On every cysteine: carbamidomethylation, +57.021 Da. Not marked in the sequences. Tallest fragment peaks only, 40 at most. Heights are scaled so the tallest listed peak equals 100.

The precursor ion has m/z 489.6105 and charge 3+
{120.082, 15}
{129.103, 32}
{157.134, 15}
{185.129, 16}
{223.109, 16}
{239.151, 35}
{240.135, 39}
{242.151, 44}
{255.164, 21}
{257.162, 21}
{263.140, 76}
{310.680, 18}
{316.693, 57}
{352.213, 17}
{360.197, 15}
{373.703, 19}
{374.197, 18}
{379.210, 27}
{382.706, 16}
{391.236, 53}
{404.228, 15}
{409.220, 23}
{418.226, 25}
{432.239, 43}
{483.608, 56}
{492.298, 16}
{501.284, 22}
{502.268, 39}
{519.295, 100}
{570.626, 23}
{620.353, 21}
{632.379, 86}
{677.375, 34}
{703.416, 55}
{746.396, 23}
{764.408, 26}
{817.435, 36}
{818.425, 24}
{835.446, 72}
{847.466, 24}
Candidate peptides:
1. LQHLQGSALQKPF | 99%
Elemental formula: C67H107N19O18; Explained intensity: 82%; Bond coverage: 10 of 12; Protein match: Coiled-coil domain-containing protein 22 (CCDC22, O60826); Position in protein: 152-164; Observed mass: 1465.810 Da; Stretches of unproven order: L1-Q2, P12-F13
Peaks accounted for:
imm F 120.082
internal AL-CO 157.134
internal AL 185.129
b2 242.151
internal QK 257.162
y2 263.140
b5++ 310.680
y5++ 316.693
y6++ 352.213
b7-H2O++ 373.703
b7-NH3++ 374.197
b3 379.210
b7++ 382.706
y3 391.236
b8-H2O++ 409.220
b8++ 418.226
precursor-H2O+++ 483.608
b4 492.298
y4-H2O 501.284
y4-NH3 502.268
y4 519.295
b5 620.353
y5 632.379
b6 677.375
y6 703.416
b7-H2O 746.396
b7 764.408
b8-H2O 817.435
b8-NH3 818.425
b8 835.446
y8 847.466

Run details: The sample is from Homo sapiens. The peptide ions were fragmented by HCD.